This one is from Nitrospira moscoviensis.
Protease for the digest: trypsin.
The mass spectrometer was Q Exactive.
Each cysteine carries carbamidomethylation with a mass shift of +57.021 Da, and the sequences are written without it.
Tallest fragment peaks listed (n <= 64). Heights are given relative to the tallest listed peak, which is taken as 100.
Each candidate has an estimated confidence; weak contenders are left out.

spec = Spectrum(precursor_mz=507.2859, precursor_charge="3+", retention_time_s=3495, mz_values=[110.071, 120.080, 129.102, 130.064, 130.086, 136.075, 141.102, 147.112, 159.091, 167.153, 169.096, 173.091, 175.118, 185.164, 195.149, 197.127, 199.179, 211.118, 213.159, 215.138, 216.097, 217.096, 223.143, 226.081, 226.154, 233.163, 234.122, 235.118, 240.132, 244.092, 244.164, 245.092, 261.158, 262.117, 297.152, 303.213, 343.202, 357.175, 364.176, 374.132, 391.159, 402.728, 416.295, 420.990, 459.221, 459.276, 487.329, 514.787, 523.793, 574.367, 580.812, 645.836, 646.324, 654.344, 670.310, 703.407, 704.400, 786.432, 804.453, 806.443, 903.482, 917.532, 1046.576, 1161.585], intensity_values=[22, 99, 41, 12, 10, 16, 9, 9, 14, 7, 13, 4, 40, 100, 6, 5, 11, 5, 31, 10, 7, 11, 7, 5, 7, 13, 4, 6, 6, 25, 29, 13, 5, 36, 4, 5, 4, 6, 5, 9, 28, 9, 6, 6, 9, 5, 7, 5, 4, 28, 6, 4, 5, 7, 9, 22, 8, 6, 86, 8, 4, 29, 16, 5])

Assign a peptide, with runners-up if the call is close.
VLFNEITESAIKR
Certainty: very high

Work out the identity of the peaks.
y1 +R: 175.118
y2 +K: 303.213
y3 +I: 416.295
y4 +A: 487.329
y5 +S: 574.367
y6 +E: 703.407
y7 +T: 804.453
y7^2+: 402.728
y8 +I: 917.532
y8^2+: 459.276
y9 +E: 1046.576
y9^2+: 523.793
y10^2+ +N: 580.812
y11^2+ +F: 654.344
b2 +VL: 213.159
y6-H2O^2+: 343.202
y7-H2O: 786.432
y9-H2O^2+: 514.787
y11-NH3^2+: 645.836
b2-H2O: 195.149
a2: 185.164
internal-IT-H2O: 197.127
internal-IT: 215.138
internal-NE-CO: 216.097
internal-NE-H2O: 226.081
internal-LF-CO: 233.163
internal-FN-CO: 234.122
internal-NE: 244.092
internal-LF: 261.158
internal-FN: 262.117
internal-NEI: 357.175
internal-FNE: 391.159
immonium F: 120.080

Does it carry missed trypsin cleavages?
The missed-cleavage count is 1, with no cut after K12.

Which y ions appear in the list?
y1, y2, y3, y4, y5, y6, y7, y8, y9, y10 and y11.